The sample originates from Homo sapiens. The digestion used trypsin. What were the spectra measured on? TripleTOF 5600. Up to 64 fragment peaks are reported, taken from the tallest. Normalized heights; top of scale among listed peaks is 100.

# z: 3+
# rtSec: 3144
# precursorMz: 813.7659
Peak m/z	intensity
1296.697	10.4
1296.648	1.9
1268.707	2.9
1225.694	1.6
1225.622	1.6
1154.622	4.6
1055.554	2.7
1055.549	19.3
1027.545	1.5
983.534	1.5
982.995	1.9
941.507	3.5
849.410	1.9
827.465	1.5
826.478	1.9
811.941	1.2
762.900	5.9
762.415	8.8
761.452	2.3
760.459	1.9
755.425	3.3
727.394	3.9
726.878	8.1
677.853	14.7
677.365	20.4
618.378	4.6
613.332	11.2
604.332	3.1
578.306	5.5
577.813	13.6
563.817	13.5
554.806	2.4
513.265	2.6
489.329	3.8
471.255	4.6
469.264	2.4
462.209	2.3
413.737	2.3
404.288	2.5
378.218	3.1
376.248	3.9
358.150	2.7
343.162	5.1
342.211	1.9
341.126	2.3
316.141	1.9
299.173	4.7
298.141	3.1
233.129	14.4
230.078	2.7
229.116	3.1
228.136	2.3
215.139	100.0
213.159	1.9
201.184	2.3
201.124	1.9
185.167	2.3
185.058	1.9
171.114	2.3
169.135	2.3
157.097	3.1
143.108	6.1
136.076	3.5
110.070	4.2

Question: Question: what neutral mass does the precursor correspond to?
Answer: 2438.276 Da [(m/z − 1.00728) × 3].

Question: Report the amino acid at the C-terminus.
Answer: It is valine (V).

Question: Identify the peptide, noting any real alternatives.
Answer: (itraq8)-AIEHADGGVAAGVAVLDNPYPV
Confidence: 0.99

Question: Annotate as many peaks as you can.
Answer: 110.070 imm. H | 136.076 imm. Y | 157.097 int GV | 171.114 int VA | 185.167 int VL-CO | 213.159 int VL | 215.139 y2 | 228.136 int GVA | 230.078 int DN | 299.173 int GVAA | 343.162 int LDN | 376.248 b1 | 378.218 b4 2+ | 413.737 b5 2+ | 471.255 b6 2+ | 489.329 b2 | 577.813 b9 2+ | 604.332 b10-H2O 2+ | 613.332 b10 2+ | 618.378 b3 | 677.365 b12 2+ | 726.878 b13 2+ | 755.425 b4 | 762.415 b14 2+ | 811.941 b15 2+ | 826.478 b5 | 941.507 b6 | 1055.549 b8 | 1154.622 b9 | 1296.697 b11